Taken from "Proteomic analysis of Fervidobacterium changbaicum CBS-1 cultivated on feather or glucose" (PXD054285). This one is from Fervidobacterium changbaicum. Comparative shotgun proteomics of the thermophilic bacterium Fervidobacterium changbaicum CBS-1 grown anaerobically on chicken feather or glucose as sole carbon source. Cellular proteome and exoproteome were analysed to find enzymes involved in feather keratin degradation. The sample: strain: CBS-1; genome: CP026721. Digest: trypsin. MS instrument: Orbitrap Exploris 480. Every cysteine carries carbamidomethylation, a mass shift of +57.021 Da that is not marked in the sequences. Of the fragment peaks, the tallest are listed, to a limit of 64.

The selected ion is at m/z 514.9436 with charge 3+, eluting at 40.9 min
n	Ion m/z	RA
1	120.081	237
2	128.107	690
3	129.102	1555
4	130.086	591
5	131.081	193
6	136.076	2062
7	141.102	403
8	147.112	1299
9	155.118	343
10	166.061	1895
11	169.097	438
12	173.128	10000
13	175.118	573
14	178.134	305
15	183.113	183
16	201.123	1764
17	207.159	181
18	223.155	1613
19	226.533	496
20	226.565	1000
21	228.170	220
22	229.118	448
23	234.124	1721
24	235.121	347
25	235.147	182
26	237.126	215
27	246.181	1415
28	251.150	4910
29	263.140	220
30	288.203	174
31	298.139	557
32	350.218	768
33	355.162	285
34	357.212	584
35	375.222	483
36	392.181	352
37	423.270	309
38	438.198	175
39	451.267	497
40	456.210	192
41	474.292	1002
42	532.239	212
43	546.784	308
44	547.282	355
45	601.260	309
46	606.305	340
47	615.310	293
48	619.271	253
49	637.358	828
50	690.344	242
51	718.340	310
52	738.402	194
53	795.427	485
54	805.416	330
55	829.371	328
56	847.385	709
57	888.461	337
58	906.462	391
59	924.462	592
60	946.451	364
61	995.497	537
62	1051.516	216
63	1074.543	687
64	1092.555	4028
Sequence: TVLHPAEGTYVEVK
Estimated probability: 99%
Chemical formula: C70H111N17O22
Calculated monoisotopic mass: 1541.8090 Da
Mass error: +0.0 ppm
Matched intensity: 79%
Bonds covered: 12 of 13
Protein: LuxR family transcriptional regulator (CBS1_07530, A0ABX5QSV3)
Species: Fervidobacterium changbaicum
Residues the ladder does not order: T1-V2
Fragment matches: 147.112: y1, 246.181: y2, 375.222: y3, 474.292: y4, 637.358: y5, 738.402: y6, 795.427: y7, 924.462: y8, 995.497: y9, 1092.555: y10, 546.784: y10^2, 615.310: y11^2, 201.123: b2, 451.267: b4, 805.416: b8, 906.462: b9, 129.102: y1-H2O, 130.086: y1-NH3, 228.170: y2-H2O, 357.212: y3-H2O, 1074.543: y10-H2O, 606.305: y11-H2O^2, 183.113: b2-H2O, 888.461: b9-H2O, 1051.516: b10-H2O, 173.128: a2, 423.270: a4, 141.102: internal-PA-CO, 169.097: internal-PA, 223.155: internal-LH-CO, 229.118: internal-VE, 251.150: internal-LH, 263.140: internal-YV, 298.139: internal-PAE, 350.218: internal-VLH, 355.162: internal-PAEG, 392.181: internal-YVE, 456.210: internal-PAEGT, 619.271: internal-PAEGTY, 136.076: imm. Y, 547.282: y10^2+i